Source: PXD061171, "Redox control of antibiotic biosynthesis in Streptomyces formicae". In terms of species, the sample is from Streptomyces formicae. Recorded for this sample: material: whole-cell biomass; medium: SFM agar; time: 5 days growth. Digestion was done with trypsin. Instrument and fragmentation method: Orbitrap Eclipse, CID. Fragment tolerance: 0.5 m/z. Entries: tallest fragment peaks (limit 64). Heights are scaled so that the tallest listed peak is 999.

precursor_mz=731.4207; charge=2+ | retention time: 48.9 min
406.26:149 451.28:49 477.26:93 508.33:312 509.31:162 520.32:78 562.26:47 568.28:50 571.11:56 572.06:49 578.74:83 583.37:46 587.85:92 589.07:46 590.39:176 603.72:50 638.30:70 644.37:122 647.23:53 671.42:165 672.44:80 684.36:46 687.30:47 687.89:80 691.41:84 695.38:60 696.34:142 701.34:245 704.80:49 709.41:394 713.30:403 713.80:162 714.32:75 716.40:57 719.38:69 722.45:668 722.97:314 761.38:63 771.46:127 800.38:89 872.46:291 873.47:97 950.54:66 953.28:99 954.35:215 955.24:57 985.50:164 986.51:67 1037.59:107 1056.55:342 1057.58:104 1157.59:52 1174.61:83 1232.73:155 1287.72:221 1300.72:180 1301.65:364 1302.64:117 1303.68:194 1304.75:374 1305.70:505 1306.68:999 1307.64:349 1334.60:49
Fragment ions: 583.37: y5 | 684.36: y6 | 771.46: y7 | 872.46: y8 | 985.50: y9 | 1056.55: y10 | 406.26: b1 | 477.26: b2 | 590.39: b3 | 691.41: b4 | 950.54: b7 | 1037.59: b8 | 1174.61: b9 | 587.85: b9 2+ | 1287.72: b10 | 644.37: b10 2+ | 1157.59: b9-NH3 | 562.26: a3 | 722.45: precursor-H2O 2+ | 873.47: y8 isotope | 986.51: y9 isotope | 1057.58: y10 isotope
Proposed peptide: (tmtpro)-TALTSTASHIR
How sure: 99%
Alternative assignments: none
Formula: C56[13C]7H109N17[15N]2O20; Calculated mass: 1460.8272 Da; Precursor mass error: -0.2 ppm; Intensity explained: 31%; Bonds covered: 10 of 10; Protein: Outer membrane stress sensor protease DegS (KY5_2774, A0A291Q840); Protein positions: 609-619; Measured neutral mass: 1460.827 Da; Residues the ladder does not order: none